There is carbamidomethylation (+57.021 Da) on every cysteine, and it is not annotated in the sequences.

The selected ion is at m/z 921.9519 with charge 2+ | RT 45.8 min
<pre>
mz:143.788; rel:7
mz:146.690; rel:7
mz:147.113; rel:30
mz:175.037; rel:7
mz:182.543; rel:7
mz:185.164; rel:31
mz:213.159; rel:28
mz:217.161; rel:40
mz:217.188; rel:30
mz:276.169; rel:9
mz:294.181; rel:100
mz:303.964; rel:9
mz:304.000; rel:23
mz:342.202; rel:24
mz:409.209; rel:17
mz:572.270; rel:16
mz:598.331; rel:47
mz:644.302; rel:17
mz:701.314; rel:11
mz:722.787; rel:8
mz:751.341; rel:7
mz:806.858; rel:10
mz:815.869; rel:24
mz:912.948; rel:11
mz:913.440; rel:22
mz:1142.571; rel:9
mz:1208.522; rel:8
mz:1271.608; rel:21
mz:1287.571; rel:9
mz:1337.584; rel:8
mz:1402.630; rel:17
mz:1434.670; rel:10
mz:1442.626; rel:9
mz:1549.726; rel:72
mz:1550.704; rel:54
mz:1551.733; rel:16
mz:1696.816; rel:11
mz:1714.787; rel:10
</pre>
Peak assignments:
147.11: y1 +K
294.18: y2 +F
409.21: y3 +D
572.27: y4 +Y
701.31: y5 +E
1287.57: y10
644.30: y10++
1402.63: y11 +D
751.34: y12++ +V
815.87: y13++ +E
213.16: b2 +LV
342.20: b3 +E
1142.57: b10
1271.61: b11 +E
1434.67: b12 +Y
1549.73: b13 +D
276.17: y2-H2O
806.86: y13-H2O++
185.16: a2
912.95: parent-H2O++
913.44: parent-NH3++
Leading candidate: LVEVDSSRQQEYDFK
Chance of being right: 0.99
Modifications: none; Elemental formula: C80H123N21O29; Monoisotopic mass: 1841.8796 Da; Explained intensity: 62%; Backbone bonds with an ion: 9 of 14; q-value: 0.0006

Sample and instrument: Organism(s): Bos taurus. The sample: material: testes parenchyma. Protease for the digest: trypsin. Instrument = Q Exactive; fragmentation = HCD.